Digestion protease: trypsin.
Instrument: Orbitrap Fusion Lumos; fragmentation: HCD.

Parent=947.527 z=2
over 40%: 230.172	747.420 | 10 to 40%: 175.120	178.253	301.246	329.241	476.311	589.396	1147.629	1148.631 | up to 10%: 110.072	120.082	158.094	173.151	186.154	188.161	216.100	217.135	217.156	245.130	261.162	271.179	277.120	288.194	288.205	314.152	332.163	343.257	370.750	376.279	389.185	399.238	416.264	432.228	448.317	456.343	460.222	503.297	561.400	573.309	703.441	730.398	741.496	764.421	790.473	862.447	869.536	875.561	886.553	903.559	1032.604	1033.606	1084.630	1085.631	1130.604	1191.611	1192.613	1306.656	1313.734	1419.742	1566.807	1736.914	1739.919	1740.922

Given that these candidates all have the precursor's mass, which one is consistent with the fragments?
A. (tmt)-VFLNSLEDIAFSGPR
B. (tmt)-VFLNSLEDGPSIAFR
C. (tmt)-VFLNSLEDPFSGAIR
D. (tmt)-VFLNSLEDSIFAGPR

C, (tmt)-VFLNSLEDPFSGAIR.

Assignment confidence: very high, 99%
Annotation:
y1 +R 175.120
y2 +I 288.205
y4 +GA 416.264
y5 +S 503.297
y7 +PF 747.420
y8 +D 862.447
y11 +SLE 1191.611
b1 +(tmt)-V 329.241
b2 +F 476.311
b3 +L 589.396
b4 +N 703.441
b5 +S 790.473
b6 +L 903.559
b7 +E 1032.604
b8 +D 1147.629
y1-NH3 158.094
y2-NH3 271.179
y4-NH3 399.238
y7-NH3 730.398
b8-NH3 1130.604
a1 301.246
a2 448.317
a3 561.400
a6 875.561
internal-SGA 216.100
internal-PF-CO 217.135
internal-PF 245.130
internal-FL 261.162
internal-PFS-H2O 314.152
internal-PFS 332.163
internal-PFSG 389.185
internal-PFSGA 460.222
internal-PFSGAI 573.309
immonium F 120.082
tag ion 230.172